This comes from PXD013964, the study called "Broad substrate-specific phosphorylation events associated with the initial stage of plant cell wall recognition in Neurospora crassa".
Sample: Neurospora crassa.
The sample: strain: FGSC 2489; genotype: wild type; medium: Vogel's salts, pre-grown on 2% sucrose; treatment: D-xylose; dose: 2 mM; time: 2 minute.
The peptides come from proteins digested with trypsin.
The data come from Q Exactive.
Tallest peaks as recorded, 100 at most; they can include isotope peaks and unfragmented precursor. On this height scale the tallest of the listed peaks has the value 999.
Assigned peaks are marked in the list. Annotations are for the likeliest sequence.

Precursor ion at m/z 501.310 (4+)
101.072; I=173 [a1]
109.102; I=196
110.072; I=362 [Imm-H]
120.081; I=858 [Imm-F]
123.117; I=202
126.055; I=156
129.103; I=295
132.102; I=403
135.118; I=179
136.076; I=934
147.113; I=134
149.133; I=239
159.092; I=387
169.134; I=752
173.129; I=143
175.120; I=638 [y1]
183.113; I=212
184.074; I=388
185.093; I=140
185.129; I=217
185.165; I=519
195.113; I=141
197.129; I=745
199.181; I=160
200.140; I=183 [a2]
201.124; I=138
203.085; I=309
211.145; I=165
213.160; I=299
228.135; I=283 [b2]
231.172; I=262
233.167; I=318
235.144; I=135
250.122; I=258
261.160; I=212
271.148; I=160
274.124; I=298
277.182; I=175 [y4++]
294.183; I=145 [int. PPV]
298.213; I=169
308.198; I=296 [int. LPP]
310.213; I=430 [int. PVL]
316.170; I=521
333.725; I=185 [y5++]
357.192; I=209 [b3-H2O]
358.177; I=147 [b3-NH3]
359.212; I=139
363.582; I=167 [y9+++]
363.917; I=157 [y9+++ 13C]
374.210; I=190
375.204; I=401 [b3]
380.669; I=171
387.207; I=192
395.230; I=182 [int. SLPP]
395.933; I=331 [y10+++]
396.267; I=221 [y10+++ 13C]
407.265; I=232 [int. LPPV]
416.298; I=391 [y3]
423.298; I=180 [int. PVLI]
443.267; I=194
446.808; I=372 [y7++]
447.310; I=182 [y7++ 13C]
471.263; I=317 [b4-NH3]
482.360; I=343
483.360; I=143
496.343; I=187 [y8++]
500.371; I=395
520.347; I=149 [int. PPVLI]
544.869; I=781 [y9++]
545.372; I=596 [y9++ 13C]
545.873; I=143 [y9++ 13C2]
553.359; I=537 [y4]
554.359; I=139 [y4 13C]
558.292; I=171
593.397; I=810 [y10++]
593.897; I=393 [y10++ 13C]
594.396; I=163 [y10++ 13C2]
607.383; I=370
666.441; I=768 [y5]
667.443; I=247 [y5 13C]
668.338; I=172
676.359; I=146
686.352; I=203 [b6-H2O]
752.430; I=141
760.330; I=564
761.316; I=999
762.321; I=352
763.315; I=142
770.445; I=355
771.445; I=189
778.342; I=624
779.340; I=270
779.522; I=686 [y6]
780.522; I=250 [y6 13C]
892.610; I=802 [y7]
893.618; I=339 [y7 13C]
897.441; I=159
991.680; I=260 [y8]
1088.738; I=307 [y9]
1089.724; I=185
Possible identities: {"QVFIESLPPVLILHLKR": 0.99}
Elemental formula: C96H160N24O22
Matched intensity: 48%
Bonds covered: 11 of 16
From protein: ubiquitinyl hydrolase 1 (NCU04333, Q7S728)
Residues: 785-801
Species: Neurospora crassa
Observed mass: 2001.211 Da
Residues the ladder does not order: Q1-V2, I4-L7, L15-K16